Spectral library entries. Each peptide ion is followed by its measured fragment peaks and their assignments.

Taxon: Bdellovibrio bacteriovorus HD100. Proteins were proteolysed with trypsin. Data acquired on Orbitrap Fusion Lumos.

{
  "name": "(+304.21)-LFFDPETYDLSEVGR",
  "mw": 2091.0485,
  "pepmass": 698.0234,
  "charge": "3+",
  "mass_to_charge": [120.081, 136.076, 149.045, 167.056, 199.108, 221.084, 225.043, 226.810, 226.825, 227.102, 239.095, 263.103, 281.052, 295.103, 299.061, 310.140, 313.114, 328.149, 331.208, 342.129, 355.072, 369.123, 380.146, 390.304, 418.297, 460.252, 547.284, 565.366, 660.366, 684.442, 712.436, 745.416, 775.394, 827.460, 938.454, 1039.512, 1053.550, 1150.532, 1151.526, 1265.600],
  "RelativeIntensity": [20.9, 14.5, 10.3, 15.5, 5.8, 28.9, 46.1, 8.6, 72.8, 22.4, 66.6, 11.1, 9.8, 34.1, 44.8, 15.2, 11.0, 9.9, 14.6, 5.5, 9.6, 28.3, 5.9, 12.7, 32.2, 10.8, 44.4, 53.2, 50.3, 6.4, 18.8, 8.2, 45.4, 100.0, 37.5, 28.1, 8.6, 5.7, 6.3, 9.4],
  "assignment": ["Imm-F", "Imm-Y", "", "", "int PE-CO", "", "", "", "", "int PE", "", "int FD", "", "", "", "int PET-H2O", "", "int PET", "y3", "int DPE", "", "", "int TYD", "a1", "b1", "y4", "y5", "b2", "y6", "a3", "b3", "", "y7", "b4", "y8", "y9", "b6", "y10-H2O", "y10-NH3", "y11"]
}
Confidence: 99%

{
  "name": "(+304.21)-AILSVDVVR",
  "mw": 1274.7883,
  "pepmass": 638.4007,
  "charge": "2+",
  "mass_to_charge": [175.118, 226.822, 230.169, 257.160, 274.186, 302.134, 305.214, 348.256, 373.255, 376.250, 385.758, 468.278, 475.319, 488.282, 489.334, 525.298, 602.417, 610.388, 671.440, 674.384, 689.449, 786.451, 787.465, 808.436, 873.482, 900.545, 903.544, 1001.526, 1002.503, 1002.619, 1043.623, 1046.536, 1046.636, 1097.644, 1114.666, 1118.578, 1118.683, 1119.585, 1120.577, 1120.685],
  "RelativeIntensity": [51.5, 28.1, 10.7, 13.7, 41.3, 7.6, 9.0, 6.9, 80.1, 23.5, 6.2, 6.0, 13.1, 5.6, 21.6, 6.8, 17.5, 7.6, 8.2, 7.9, 15.6, 8.3, 15.5, 9.8, 8.0, 10.7, 55.8, 5.6, 14.0, 8.8, 5.9, 6.8, 8.7, 12.2, 100.0, 39.7, 26.6, 51.6, 68.5, 77.8],
  "assignment": ["y1", "", "", "y2-NH3", "y2", "int SVD", "whole tag", "a1", "y3", "b1", "", "", "", "y4", "b2", "", "b3", "", "b4-H2O", "y6", "b4", "", "y7", "", "", "y8", "b6", "", "", "b7", "", "", "", "", "", "", "", "", "", ""]
}
Confidence: 99%

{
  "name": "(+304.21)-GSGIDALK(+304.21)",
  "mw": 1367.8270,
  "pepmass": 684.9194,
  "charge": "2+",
  "mass_to_charge": [226.822, 230.170, 233.180, 305.214, 362.236, 388.287, 421.273, 449.268, 451.319, 506.288, 538.351, 564.404, 591.377, 619.372, 635.440, 651.436, 675.915, 718.406, 734.399, 750.466, 805.436, 831.491, 863.552, 890.523, 918.521, 920.572, 936.534, 982.540, 1007.600, 1064.626, 1136.664, 1139.673, 1189.684, 1190.673, 1193.694, 1195.699, 1206.701, 1207.697, 1211.709, 1213.715],
  "RelativeIntensity": [18.3, 17.1, 9.3, 10.5, 10.5, 3.4, 3.5, 7.5, 45.5, 8.4, 5.6, 15.6, 9.8, 17.0, 51.0, 3.7, 8.8, 4.9, 62.8, 18.1, 31.2, 3.7, 3.8, 6.3, 28.5, 8.1, 4.0, 2.7, 8.4, 13.5, 9.6, 13.7, 5.6, 6.0, 6.7, 4.5, 6.3, 100.0, 93.5, 52.0],
  "assignment": ["", "", "", "whole tag", "b1", "", "a2", "b2", "y1", "b3", "", "y2", "a4", "b4", "y3", "", "precursor-H2O^2+", "", "b5", "y4", "b6", "", "y5", "a7", "b7", "y6", "", "", "y7", "", "", "", "", "", "", "", "", "", "", ""]
}
Confidence: 99%

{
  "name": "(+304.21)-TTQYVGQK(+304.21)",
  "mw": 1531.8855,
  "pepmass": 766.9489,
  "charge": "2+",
  "mass_to_charge": [226.816, 226.837, 230.170, 232.176, 233.180, 305.214, 362.235, 378.266, 388.286, 393.176, 406.262, 451.320, 507.307, 524.336, 579.378, 607.372, 617.357, 635.366, 636.399, 735.467, 744.939, 757.940, 770.436, 798.430, 869.504, 897.497, 898.529, 954.522, 971.544, 1026.590, 1054.579, 1082.583, 1100.596, 1127.633, 1228.684, 1300.705, 1354.737, 1358.746, 1371.755, 1375.764],
  "RelativeIntensity": [29.9, 7.1, 16.8, 7.0, 16.9, 18.4, 5.2, 8.4, 8.0, 5.2, 30.7, 35.9, 17.1, 5.7, 10.8, 10.2, 9.4, 42.8, 97.3, 35.1, 5.4, 11.1, 19.6, 66.8, 11.9, 61.6, 31.5, 16.5, 6.2, 10.3, 5.8, 16.2, 7.8, 19.9, 12.0, 10.4, 13.0, 10.4, 87.9, 100.0],
  "assignment": ["", "", "", "", "", "whole tag", "", "a1", "", "int TQY", "b1", "y1", "b2", "", "y2", "a3", "b3-H2O", "b3", "y3", "y4", "", "precursor-H2O^2+", "a4", "b4", "a5", "b5", "y5", "b6", "", "y6", "a7", "b7", "", "y7", "", "", "", "", "", ""]
}
Confidence: 99%